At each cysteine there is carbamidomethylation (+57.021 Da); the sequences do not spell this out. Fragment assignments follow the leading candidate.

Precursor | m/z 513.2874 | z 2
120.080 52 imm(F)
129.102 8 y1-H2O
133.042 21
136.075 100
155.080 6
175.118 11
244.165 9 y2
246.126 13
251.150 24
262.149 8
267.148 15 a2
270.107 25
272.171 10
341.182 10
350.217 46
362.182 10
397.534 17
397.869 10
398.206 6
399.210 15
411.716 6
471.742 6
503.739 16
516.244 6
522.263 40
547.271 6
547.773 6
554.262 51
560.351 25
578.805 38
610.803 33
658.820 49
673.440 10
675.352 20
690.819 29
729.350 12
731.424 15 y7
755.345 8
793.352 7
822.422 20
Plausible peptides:
1. FFSSIVTPK | 0.90
Mods: none
Formula: C50H76N10O13
Theoretical neutral mass: 1024.5593 Da
Error: +0.9 ppm
Matched intensity: 12%
Cleavages seen: 2 of 8
Protein match: Autophagy-related protein 2 (atg-2, Q21480)
Location: 394-402
Protein's organism: Caenorhabditis elegans
Observed mass: 1024.560 Da
Stretches of unproven order: S3-T7, P8-K9

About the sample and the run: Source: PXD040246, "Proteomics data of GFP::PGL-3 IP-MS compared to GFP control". Source species: Caenorhabditis elegans. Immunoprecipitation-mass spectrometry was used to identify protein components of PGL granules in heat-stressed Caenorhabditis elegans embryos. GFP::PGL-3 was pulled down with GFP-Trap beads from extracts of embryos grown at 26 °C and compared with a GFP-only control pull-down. Sample conditions: material: embryos; treatment: heat stress (26 °C); extract: GFP-Trap immunoprecipitation. Proteins were cut into peptides with trypsin. MS/MS on Orbitrap Exploris 480, fragmentation by HCD.